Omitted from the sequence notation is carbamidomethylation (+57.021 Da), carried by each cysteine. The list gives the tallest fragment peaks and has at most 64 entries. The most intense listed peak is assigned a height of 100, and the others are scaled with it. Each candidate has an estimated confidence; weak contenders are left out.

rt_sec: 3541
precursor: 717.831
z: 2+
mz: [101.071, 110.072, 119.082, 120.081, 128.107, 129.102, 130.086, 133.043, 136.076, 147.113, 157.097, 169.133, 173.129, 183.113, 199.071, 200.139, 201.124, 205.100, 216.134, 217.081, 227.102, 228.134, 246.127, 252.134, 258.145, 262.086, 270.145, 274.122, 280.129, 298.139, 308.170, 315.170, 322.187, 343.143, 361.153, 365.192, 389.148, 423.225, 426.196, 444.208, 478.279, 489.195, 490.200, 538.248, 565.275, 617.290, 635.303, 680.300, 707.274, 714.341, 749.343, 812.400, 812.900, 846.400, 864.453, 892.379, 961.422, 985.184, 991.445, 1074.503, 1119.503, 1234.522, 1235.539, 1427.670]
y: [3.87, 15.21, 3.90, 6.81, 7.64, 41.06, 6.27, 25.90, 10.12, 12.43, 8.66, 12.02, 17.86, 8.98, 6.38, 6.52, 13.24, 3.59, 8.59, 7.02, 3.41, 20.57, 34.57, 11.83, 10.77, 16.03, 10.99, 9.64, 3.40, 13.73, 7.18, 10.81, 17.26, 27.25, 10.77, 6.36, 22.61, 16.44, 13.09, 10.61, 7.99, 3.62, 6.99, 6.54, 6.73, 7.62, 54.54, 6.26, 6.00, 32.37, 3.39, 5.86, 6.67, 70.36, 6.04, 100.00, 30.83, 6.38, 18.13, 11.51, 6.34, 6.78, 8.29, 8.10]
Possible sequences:
1) VTCIDPNPN[Deamidated]FEK [0.99]
Chemical formula: C62H95N15O22S
Calculated monoisotopic mass: 1433.6497 Da
Share of listed intensity explained: 45%
Bond coverage: 9 of 11
Taxon: Homo sapiens
Precursor neutral mass: 1433.647 Da
Annotation: 120.08 (immonium F); 129.10 (y1-H2O); 130.09 (y1-NH3); 133.04 (immonium C(cam)); 147.11 (y1); 173.13 (a2); 183.11 (b2-H2O); 201.12 (b2); 258.15 (y2-H2O); 343.14 (b3-H2O); 361.15 (b3); 389.15 (internal CID); 423.23 (y3); 489.20 (internal PN[Deamidated]FE); 538.25 (y4); 617.29 (y5-H2O); 635.30 (y5); 749.34 (y6); 846.40 (y7); 961.42 (y8); 1074.50 (y9); 1234.52 (y10)

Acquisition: The specimen is from Homo sapiens. Sample conditions: method: Q Exactive, LC-MS/MS. Peptides were produced with trypsin as the protease. Dissociation method: HCD.